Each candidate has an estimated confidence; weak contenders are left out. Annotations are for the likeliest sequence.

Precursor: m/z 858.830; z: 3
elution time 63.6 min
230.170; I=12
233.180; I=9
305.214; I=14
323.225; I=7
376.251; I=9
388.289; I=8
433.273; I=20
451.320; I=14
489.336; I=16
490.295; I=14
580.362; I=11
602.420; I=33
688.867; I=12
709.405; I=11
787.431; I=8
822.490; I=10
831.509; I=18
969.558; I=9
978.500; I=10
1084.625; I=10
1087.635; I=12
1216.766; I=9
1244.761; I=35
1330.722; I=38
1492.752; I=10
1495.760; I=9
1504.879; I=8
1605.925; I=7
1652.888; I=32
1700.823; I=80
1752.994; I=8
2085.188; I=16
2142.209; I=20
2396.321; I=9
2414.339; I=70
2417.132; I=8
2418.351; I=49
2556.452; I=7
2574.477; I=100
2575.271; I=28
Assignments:
y_1	451.32
y_2	580.36
y_3	709.41
y_4	822.49
y_5	969.56
y_8	1330.72
y_12	2085.19
y_13	2142.21
b_1	433.27
b_2	490.30
b_6	1244.76
b_8	1504.88
b_9	1605.93
b_10	1752.99
a_6	1216.77
precursor	2574.48
tag ion	305.21
Assignment: (+304.21)-QGPPQK(+304.21)PYTFLEEK(+304.21), probability 99%
Modifications: a TMTpro tag on the N-terminus, a TMTpro tag on K6 and a TMTpro tag on K14
Theoretical neutral mass: 2573.4675 Da
Backbone bonds with an ion: 9 of 13
Protein's organism: Rattus norvegicus
Order not fixed by the main ion series: P3-K6, P7-Y8

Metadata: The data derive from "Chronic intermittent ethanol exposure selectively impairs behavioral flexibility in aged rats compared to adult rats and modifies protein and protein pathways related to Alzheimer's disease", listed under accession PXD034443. The sample comes from Rattus norvegicus. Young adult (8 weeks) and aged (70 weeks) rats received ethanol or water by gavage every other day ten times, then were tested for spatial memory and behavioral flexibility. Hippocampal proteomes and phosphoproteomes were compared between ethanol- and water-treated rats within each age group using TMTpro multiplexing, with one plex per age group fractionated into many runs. Sample conditions: material: hippocampus; time: aged (70 weeks old at start); tmt mix: ethanol gavage and water gavage rats; fraction: 8. Proteolytic enzyme: trypsin. The mass spectrometer was Q Exactive HF.